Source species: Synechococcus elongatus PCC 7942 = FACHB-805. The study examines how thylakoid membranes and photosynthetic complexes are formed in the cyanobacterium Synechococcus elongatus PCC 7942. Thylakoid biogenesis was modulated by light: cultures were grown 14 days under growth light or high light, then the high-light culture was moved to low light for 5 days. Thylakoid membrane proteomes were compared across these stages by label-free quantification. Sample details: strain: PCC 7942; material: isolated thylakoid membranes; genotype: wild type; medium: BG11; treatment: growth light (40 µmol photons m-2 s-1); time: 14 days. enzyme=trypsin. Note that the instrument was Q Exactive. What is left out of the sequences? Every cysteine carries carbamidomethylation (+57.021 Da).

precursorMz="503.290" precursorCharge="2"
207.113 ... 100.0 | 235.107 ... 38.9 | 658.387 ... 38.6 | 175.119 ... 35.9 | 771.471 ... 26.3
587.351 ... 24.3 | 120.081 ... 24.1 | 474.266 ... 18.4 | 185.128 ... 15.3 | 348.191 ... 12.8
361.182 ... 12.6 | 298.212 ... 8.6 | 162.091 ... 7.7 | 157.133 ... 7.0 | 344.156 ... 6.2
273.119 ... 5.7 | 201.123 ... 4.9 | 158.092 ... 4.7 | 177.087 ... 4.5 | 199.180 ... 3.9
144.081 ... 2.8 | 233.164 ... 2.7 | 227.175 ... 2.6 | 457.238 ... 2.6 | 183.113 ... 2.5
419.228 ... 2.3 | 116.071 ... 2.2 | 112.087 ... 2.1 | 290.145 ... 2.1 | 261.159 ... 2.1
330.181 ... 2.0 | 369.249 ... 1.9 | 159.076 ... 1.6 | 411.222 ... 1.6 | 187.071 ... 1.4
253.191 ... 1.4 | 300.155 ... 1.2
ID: SFLALLADR
Estimated probability: 0.99
Alternative assignments: nothing close
Mods: none | Molecular formula: C46H76N12O13 | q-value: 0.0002 | Precursor neutral mass: 1004.565 Da | Order taken from the database: S1-F2
Fragment matches: 207.113 [a2]; 235.107 [b2]; 658.387 [y6]; 175.119 [y1]; 771.471 [y7]; 587.351 [y5]; 120.081 [imm F]; 474.266 [y4]; 185.128 [internal LA]; 348.191 [b3]; 361.182 [y3]; 298.212 [internal LAL]; 157.133 [internal LA-CO]; 344.156 [y3-NH3]; 273.119 [y2-NH3]; 158.092 [y1-NH3]; 199.180 [internal LL-CO]; 233.164 [internal FL-CO]; 227.175 [internal LL]; 457.238 [y4-NH3]; 419.228 [b4]; 112.087 [imm R-NH3]; 290.145 [y2]; 261.159 [internal FL]; 330.181 [b3-H2O]; 369.249 [internal ALLA]; 159.076 [internal AD-CO]; 187.071 [internal AD]; 300.155 [internal LAD]